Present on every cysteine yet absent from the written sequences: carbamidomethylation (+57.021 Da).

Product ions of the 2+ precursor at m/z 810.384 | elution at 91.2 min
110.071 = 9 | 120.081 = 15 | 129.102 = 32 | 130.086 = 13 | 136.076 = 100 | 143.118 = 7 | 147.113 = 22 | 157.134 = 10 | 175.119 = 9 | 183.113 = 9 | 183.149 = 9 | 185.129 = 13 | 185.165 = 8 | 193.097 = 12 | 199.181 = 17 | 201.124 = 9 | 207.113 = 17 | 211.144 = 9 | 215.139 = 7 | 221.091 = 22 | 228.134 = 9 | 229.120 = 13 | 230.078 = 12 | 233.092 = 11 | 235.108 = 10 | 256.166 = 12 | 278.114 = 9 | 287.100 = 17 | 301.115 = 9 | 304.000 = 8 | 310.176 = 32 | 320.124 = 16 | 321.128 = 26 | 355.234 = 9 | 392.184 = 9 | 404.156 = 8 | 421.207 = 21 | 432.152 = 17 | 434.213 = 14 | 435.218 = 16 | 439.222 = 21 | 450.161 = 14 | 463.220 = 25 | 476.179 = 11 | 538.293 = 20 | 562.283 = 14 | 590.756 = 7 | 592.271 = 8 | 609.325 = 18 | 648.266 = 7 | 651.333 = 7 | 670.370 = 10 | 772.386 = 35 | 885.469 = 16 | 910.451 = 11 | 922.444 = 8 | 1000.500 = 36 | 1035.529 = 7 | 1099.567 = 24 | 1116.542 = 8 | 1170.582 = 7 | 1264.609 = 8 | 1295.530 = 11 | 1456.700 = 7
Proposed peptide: YGGGN[Deamidated]AVDIYAVEYK (confident)
Mods: deamidation on N5 | Monoisotopic mass: 1618.7515 Da | Explained intensity: 61% | Bond coverage: 13 of 14 | Order not fixed by the main ion series: G4-N5
Fragment ions:
110.071 = 9 [unknown] | 120.081 = 15 [unknown] | 129.102 = 32 [y1-H2O] | 130.086 = 13 [y1-NH3] | 136.076 = 100 [Y immonium] | 143.118 = 7 [unknown] | 147.113 = 22 [y1] | 157.134 = 10 [unknown] | 175.119 = 9 [unknown] | 183.113 = 9 [unknown] | 183.149 = 9 [unknown] | 185.129 = 13 [unknown] | 185.165 = 8 [unknown] | 193.097 = 12 [a2] | 199.181 = 17 [unknown] | 201.124 = 9 [int(DI-CO)] | 207.113 = 17 [int(YA-CO)] | 211.144 = 9 [unknown] | 215.139 = 7 [unknown] | 221.091 = 22 [b2] | 228.134 = 9 [unknown] | 229.120 = 13 [int(DI)] | 230.078 = 12 [int(GGN[Deamidated])] | 233.092 = 11 [unknown] | 235.108 = 10 [int(YA)] | 256.166 = 12 [unknown] | 278.114 = 9 [b3] | 287.100 = 17 [int(GGGN[Deamidated])] | 301.115 = 9 [int(GGN[Deamidated]A)] | 304.000 = 8 [unknown] | 310.176 = 32 [y2] | 320.124 = 16 [unknown] | 321.128 = 26 [unknown] | 355.234 = 9 [unknown] | 392.184 = 9 [int(DIY)] | 404.156 = 8 [unknown] | 421.207 = 21 [y3-H2O] | 432.152 = 17 [b5-H2O] | 434.213 = 14 [unknown] | 435.218 = 16 [unknown] | 439.222 = 21 [y3] | 450.161 = 14 [b5] | 463.220 = 25 [int(DIYA)] | 476.179 = 11 [unknown] | 538.293 = 20 [y4] | 562.283 = 14 [unknown] | 590.756 = 7 [unknown] | 592.271 = 8 [unknown] | 609.325 = 18 [y5] | 648.266 = 7 [unknown] | 651.333 = 7 [unknown] | 670.370 = 10 [unknown] | 772.386 = 35 [y6] | 885.469 = 16 [y7] | 910.451 = 11 [unknown] | 922.444 = 8 [unknown] | 1000.500 = 36 [y8] | 1035.529 = 7 [unknown] | 1099.567 = 24 [y9] | 1116.542 = 8 [unknown] | 1170.582 = 7 [unknown] | 1264.609 = 8 [unknown] | 1295.530 = 11 [unknown] | 1456.700 = 7 [y14]

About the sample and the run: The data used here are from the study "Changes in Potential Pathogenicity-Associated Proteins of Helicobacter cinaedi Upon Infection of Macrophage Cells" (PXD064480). The sample was prepared from Helicobacter cinaedi CCUG 18818 = ATCC BAA-847. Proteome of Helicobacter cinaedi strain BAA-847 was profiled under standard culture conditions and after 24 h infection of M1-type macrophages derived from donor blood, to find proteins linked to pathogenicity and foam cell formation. The sample: strain: ATCC BAA-847. Cleaved with trypsin. Acquired on Q Exactive HF.